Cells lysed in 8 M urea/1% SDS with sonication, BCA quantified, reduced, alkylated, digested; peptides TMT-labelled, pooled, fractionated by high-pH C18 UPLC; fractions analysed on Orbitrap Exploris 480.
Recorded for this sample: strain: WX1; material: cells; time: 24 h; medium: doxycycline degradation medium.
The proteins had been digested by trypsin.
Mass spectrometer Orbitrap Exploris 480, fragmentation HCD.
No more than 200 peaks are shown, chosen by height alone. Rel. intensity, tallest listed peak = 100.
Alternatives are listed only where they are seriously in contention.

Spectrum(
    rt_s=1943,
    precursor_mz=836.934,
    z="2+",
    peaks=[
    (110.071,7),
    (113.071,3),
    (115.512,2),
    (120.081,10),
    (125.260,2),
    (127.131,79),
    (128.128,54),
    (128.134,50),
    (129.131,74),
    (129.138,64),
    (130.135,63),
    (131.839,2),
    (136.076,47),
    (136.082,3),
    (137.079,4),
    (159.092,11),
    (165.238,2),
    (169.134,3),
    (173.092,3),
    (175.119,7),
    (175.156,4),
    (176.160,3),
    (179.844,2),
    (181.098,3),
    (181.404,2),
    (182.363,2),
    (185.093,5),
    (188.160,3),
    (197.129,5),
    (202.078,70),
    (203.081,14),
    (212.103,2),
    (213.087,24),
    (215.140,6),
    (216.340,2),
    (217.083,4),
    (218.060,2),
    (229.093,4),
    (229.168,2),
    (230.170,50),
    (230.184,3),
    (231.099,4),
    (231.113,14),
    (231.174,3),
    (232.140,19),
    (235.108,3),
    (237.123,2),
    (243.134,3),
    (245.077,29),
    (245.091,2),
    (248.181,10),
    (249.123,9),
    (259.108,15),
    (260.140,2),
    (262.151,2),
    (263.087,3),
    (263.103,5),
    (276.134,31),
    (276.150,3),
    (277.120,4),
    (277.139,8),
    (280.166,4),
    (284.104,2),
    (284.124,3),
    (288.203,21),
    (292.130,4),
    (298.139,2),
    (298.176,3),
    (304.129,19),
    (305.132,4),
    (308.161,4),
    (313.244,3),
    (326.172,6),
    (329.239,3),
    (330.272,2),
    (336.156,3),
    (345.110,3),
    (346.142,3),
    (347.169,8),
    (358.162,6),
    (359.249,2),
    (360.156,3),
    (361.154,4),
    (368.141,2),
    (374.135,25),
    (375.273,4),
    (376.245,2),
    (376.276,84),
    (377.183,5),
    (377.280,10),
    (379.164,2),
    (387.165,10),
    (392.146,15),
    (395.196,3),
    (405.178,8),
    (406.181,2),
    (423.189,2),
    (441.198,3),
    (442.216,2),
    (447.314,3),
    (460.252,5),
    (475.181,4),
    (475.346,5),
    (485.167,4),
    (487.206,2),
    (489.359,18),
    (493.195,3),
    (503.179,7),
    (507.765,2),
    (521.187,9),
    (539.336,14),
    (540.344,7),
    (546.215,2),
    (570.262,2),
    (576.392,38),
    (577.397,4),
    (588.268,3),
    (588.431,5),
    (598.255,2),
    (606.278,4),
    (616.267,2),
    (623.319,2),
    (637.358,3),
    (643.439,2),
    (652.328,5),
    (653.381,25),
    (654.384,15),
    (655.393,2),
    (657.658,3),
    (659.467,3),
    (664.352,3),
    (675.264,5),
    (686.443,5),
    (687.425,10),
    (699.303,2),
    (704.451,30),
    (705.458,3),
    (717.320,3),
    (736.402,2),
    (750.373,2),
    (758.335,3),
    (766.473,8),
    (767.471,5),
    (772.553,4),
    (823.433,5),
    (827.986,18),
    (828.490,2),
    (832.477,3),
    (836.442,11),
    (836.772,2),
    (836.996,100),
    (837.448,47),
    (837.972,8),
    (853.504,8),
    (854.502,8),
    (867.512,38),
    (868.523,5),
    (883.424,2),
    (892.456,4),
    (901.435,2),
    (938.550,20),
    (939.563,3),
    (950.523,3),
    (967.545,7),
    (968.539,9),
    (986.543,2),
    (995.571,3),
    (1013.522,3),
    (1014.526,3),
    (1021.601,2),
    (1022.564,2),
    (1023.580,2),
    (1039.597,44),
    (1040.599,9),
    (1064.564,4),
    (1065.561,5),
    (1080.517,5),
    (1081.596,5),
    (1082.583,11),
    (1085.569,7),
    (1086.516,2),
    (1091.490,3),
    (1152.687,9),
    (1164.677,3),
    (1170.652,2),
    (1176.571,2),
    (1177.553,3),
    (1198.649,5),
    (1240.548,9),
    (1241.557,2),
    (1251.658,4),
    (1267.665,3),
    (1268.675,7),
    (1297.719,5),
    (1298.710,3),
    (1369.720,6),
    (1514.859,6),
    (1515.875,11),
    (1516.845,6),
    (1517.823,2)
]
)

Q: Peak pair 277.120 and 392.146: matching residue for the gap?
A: The difference is 115.026, which corresponds to aspartate (D), residue mass 115.027.

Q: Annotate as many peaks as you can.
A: 376.276 -> y1; 127.131 -> tag reporter; 129.131 -> tag reporter; 129.138 -> tag reporter; 130.135 -> tag reporter; 128.128 -> tag reporter; 128.134 -> tag reporter; 230.170 -> cleaved tag; 136.076 -> immonium Y; 1039.597 -> y7; 867.512 -> y5; 576.392 -> y3; 704.451 -> y4; 374.135 -> b3-H2O; 938.550 -> y6; 489.359 -> y2; 259.108 -> b2-H2O; 392.146 -> b3; 377.280 -> y1 iso1; 120.081 -> immonium F; 687.425 -> y4-NH3; 1152.687 -> y8; 1040.599 -> y7 iso1; 521.187 -> b4; 249.123 -> a2; 503.179 -> b4-H2O; 358.162 -> int DEI; 686.443 -> y4-H2O; 868.523 -> y5 iso1; 577.397 -> y3 iso1; 277.120 -> b2; 137.079 -> immonium Y iso1; 493.195 -> a4; 705.458 -> y4 iso1; 336.156 -> int TAY; 616.267 -> b5-H2O; 379.164 -> int YQS; 1022.564 -> y7-NH3; 359.249 -> y1-NH3

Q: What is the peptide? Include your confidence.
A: EFDEITAYQSIK(tmt)
Reliability: 0.99
Alternatives: -

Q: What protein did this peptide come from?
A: Replication restart protein PriA (priA, A0A0N0IXH9, Chryseobacterium indologenes), residues 797 to 808.

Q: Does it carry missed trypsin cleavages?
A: None present.

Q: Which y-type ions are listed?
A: y1, y2, y3, y4, y5, y6, y7 and y8.